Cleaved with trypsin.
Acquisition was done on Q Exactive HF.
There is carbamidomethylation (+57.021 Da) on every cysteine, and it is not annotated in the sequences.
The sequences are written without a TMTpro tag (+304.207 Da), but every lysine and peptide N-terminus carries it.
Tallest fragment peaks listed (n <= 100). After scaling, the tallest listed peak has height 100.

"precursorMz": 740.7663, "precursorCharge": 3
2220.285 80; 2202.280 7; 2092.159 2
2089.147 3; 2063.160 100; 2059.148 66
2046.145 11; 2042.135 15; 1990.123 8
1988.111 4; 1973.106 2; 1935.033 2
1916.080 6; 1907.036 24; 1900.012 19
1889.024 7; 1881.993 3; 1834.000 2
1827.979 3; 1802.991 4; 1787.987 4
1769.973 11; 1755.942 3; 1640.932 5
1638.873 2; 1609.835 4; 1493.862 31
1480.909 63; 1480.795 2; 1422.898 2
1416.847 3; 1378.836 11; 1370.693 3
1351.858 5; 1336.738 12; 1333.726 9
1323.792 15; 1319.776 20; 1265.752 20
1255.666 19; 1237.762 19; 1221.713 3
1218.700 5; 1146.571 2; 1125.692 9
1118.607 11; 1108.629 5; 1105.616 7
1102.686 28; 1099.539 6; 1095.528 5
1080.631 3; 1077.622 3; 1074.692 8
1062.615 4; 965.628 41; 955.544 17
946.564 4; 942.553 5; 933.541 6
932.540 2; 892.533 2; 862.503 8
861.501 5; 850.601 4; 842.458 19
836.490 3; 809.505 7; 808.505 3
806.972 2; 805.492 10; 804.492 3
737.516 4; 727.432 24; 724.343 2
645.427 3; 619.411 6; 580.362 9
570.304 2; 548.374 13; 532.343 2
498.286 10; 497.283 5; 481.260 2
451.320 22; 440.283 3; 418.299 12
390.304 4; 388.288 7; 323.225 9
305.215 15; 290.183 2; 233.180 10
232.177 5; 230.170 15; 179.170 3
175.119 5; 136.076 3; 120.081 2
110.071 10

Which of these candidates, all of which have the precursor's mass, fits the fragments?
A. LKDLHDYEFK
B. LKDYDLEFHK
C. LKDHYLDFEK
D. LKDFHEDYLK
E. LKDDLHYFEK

It's C: LKDHYLDFEK. How many b and y ions does each candidate match? 10 for A, 8 for B, 18 for C, 8 for D and 12 for E.

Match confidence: 99%
Assigned peaks:
ion	m/z
y(1)	451.320
y(2)	580.362
y(3)	727.432
y(4)	842.458
y(5)	955.544
y(6)	1118.607
y(7)	1255.666
y(8)	1370.693
y(9)	1802.991
b(1)	418.299
b(2)	850.601
b(3)	965.628
b(4)	1102.686
b(5)	1265.752
b(6)	1378.836
b(7)	1493.862
b(8)	1640.932
b(9)	1769.973
a(1)	390.304
a(4)	1074.692
a(5)	1237.762
precursor	2220.285
Imm-H	110.071
Imm-F	120.081
Imm-Y	136.076
cleaved tag	305.215